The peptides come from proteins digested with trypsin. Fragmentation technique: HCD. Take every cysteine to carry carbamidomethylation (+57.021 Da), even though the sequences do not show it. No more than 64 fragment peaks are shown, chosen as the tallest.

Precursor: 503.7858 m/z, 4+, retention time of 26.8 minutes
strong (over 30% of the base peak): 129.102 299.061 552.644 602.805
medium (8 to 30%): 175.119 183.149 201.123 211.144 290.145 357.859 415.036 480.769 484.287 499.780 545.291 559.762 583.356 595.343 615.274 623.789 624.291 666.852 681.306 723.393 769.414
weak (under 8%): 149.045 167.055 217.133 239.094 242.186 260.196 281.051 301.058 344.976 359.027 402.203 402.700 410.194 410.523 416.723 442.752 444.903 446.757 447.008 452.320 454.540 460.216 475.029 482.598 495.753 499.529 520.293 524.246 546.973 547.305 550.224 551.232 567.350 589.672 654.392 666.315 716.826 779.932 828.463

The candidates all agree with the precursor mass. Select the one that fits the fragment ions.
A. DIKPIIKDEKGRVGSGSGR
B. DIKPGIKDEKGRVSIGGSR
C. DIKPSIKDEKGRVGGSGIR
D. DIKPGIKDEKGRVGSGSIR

Result: A, DIKPIIKDEKGRVGSGSGR. Ion matches (b and y): 16 for A, 6 for B, 7 for C and 6 for D.

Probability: 99%
Peak annotations: 175.119 is y1 | 183.149 is int. PI-CO | 201.123 is a2 | 211.144 is int. PI | 242.186 is int. IK | 402.203 is y12+++ | 416.723 is y9++ | 444.903 is y13+++ | 446.757 is y17++++ | 447.008 is y17++++ M+1 | 452.320 is int. IKPI | 475.029 is y18++++ | 480.769 is y10++ | 482.598 is y14+++ | 499.529 is p-NH3++++ | 499.780 is p-NH3++++ M+1 | 520.293 is y15+++ | 545.291 is y11++ | 552.644 is y16+++ | 567.350 is b5 | 595.343 is y17+++ | 602.805 is y12++ | 666.852 is y13++ | 723.393 is y14++ | 779.932 is y15++ | 828.463 is y16++